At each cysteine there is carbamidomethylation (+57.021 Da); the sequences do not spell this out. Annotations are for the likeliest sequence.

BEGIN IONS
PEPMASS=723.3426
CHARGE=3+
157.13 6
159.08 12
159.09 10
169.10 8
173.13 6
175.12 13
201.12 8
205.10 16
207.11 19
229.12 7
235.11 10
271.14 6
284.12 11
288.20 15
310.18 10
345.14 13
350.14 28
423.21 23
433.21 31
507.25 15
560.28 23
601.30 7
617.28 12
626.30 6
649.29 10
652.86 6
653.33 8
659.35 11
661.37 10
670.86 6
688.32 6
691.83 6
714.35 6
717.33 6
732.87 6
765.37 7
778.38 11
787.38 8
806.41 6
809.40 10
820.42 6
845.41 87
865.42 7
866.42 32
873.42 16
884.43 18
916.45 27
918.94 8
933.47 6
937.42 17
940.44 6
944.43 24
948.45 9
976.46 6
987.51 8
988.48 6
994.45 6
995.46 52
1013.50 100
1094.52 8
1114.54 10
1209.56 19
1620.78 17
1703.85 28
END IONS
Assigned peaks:
y5 717.33
y7 937.42
y13 1620.78
y14²⁺ 884.43
y15²⁺ 948.45
b2 159.08
y5-CH4SO 653.33
y7-CH4SO 873.42
y14-CH4SO 1703.85
b9-H2O 1013.50
b10-H2O 1114.54
Match: TGNQFERPTTVGYM[+15.9949]YM[+15.9949]LK (fairly high)
Mods: oxidation on M14 and oxidation on M16
Precursor mass error: -0.8 ppm
Matched intensity: 25%
Bond coverage: 6 of 17
From protein: DNA-directed RNA polymerase subunit beta (rpoB, Q51561)
Position in protein: 1232-1249
Precursor neutral mass: 2167.006 Da
Stretches of unproven order: T1-G2, E6-V11, G12-Y13, M14-K18

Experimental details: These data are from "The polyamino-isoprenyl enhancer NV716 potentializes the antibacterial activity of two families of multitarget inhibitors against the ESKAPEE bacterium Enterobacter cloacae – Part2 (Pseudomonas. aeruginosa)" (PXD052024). The sample comes from Pseudomonas aeruginosa BWHPSA046. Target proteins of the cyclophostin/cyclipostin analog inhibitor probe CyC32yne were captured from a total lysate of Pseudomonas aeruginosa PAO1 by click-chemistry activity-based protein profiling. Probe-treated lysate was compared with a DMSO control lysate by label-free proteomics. The sample: strain: PAO1; material: total cell lysate; extract: streptavidin enrichment of desthiobiotin-clicked proteins. Protein cleavage by trypsin. The data come from Q Exactive Plus. Peaks come from MaxQuant's processed lists, in which most multiply charged fragments are given as 1+.